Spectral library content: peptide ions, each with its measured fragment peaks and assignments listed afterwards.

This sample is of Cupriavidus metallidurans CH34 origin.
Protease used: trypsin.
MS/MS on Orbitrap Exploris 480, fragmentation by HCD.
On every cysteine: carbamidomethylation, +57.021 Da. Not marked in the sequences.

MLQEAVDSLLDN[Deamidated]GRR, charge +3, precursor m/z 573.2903
885.5414 [0.12]; 848.3793 [0.11]; 815.4114 [0.09]; 803.4399 [0.11];
794.4133 [0.11]; 786.4782 [0.13]; 737.3718 [0.15] y13++; 728.8533 [0.20] y13-NH3++;
719.8491 [0.09]; 714.3569 [0.08] y6-NH3; 704.3709 [0.22]; 674.3293 [0.09];
673.3407 [0.23] y12++; 653.3479 [0.10]; 608.8155 [0.24] y11++; 589.3456 [0.11];
523.7645 [0.25] y9++; 503.2728 [0.20] y4; 486.2544 [0.22]; 485.9134 [0.11];
485.2605 [0.30] y4-H2O; 466.2520 [0.41] y8++; 461.2481 [0.12]; 443.2373 [0.35];
441.1988 [0.12]; 426.2077 [0.09]; 423.1876 [0.08]; 388.2398 [0.30] y3;
358.1715 [0.10]; 341.2185 [0.13]; 330.1655 [0.13]; 329.1478 [0.13] internal QEA;
312.1578 [0.08]; 288.2033 [0.11]; 287.1353 [0.09]; 261.1233 [0.15];
258.1073 [0.14]; 252.1375 [0.21] y4++; 245.1315 [0.17] b2; 243.1339 [0.09];
242.1499 [0.12]; 241.0822 [0.09]; 233.1272 [0.15]; 230.0770 [0.26];
217.1368 [1.00] a2; 217.0821 [0.10]; 216.0982 [0.09]; 215.1394 [0.14];
213.1602 [0.10]; 212.1029 [0.08]; 201.1234 [0.15]; 197.1286 [0.10];
194.6246 [0.13] y3++; 189.1230 [0.28]; 187.0504 [0.14]; 185.1636 [0.14];
183.1494 [0.08]; 175.1189 [0.65] y1; 173.1287 [0.12]; 172.1153 [0.39];
171.1135 [0.08]; 169.1338 [0.11]; 159.0920 [0.19]; 157.1337 [0.10]
Probability correct: 99%

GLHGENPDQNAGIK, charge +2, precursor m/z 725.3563
1303.6094 [0.06] b13; 1279.5975 [0.07] y12; 1190.5165 [0.22] b12; 1173.5024 [0.08] b12-NH3;
1142.5413 [1.00] y11; 1133.4951 [0.13] b11; 1125.5222 [0.13] y11-NH3; 1105.5110 [0.06];
1086.5106 [0.08]; 1085.5243 [0.21] y10; 1062.4524 [0.08] b10; 1020.4186 [0.22];
956.4758 [0.34] y9; 948.4153 [0.12] b9; 939.4478 [0.08] y9-NH3; 842.4363 [0.74] y8;
825.4142 [0.10] y8-NH3; 820.3522 [0.14] b8; 745.3826 [0.07] y7; 716.8542 [0.06];
707.8381 [0.14]; 696.3349 [0.07]; 679.3206 [0.07]; 650.2494 [0.09];
641.2925 [0.08]; 640.3036 [0.79] y12++; 631.7993 [0.12]; 631.3071 [0.08];
630.3544 [0.26] y6; 613.3306 [0.16] y6-NH3; 612.3495 [0.06]; 608.2797 [0.37] b6;
580.2869 [0.07] a6; 573.2418 [0.08]; 567.2452 [0.08] b11++; 566.2210 [0.08];
563.2574 [0.06] y11-NH3++; 558.7399 [0.06] b11-NH3++; 531.7375 [0.06] b10++; 526.2283 [0.13] internal PDQNA;
502.2981 [0.24] y5; 494.2358 [0.26] b5; 482.1991 [0.06]; 466.2403 [0.10] a5;
459.2013 [0.06]; 455.1880 [0.09] internal NPDQ; 438.1714 [0.28] internal HGEN; 410.6838 [0.06] b8++;
388.2551 [0.26] y4; 365.1929 [0.27] b4; 354.1420 [0.06]; 341.1471 [0.12] internal ENP;
337.1991 [0.06] a4; 324.1306 [0.14] internal HGE; 317.2180 [0.28] y3; 308.1716 [0.83] b3;
306.1196 [0.09] internal HGE-H2O; 290.1609 [0.75] b3-H2O; 280.1765 [0.06] a3; 260.1960 [0.15] y2;
251.1498 [0.06] internal LH; 243.1092 [0.08] internal QN; 195.0875 [0.38] internal HG; 186.0876 [0.07] internal NA
Probability correct: 99%